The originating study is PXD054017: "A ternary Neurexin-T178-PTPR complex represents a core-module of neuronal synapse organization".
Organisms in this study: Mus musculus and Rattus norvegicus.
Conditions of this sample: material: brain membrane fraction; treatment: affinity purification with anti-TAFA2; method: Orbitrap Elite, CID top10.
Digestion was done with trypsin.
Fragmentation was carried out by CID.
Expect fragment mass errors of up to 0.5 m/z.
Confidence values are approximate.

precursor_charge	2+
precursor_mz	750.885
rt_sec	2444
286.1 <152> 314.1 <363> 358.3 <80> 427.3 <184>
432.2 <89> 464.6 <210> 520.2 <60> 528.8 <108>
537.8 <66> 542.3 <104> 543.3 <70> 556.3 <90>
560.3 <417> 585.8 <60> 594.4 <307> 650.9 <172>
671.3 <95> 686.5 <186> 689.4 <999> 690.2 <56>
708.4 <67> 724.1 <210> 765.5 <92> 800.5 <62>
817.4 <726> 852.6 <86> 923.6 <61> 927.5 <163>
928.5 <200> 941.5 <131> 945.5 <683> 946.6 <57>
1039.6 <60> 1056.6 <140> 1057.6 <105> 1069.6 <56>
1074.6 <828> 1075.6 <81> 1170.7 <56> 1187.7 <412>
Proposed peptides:
  [Acetyl]-SALLEQKEQQER (confidence 0.99)
Chemical formula: C62H105N19O24
Bond coverage: 9 of 11
Stretches of unproven order: Q10-R12
Fragment annotation:
ion	m/z
y2-H2O or a3	286.1
b3	314.1
b4	427.3
y3	432.2
y8-H2O(2+)	528.8
y8(2+)	537.8
y4-H2O	542.3
b5	556.3
y4	560.3
y9(2+)	594.4
y10(2+)	650.9
y5-H2O	671.3
y11(2+)	686.5
y5	689.4
y5 isotope	690.2
y6-NH3	800.5
y6	817.4
b8-H2O	923.6
y7-H2O	927.5
y7-NH3	928.5
b8	941.5
y7	945.5
y7 isotope	946.6
y8-H2O	1056.6
b9	1069.6
y8	1074.6
y8 isotope	1075.6
y9-NH3	1170.7
y9	1187.7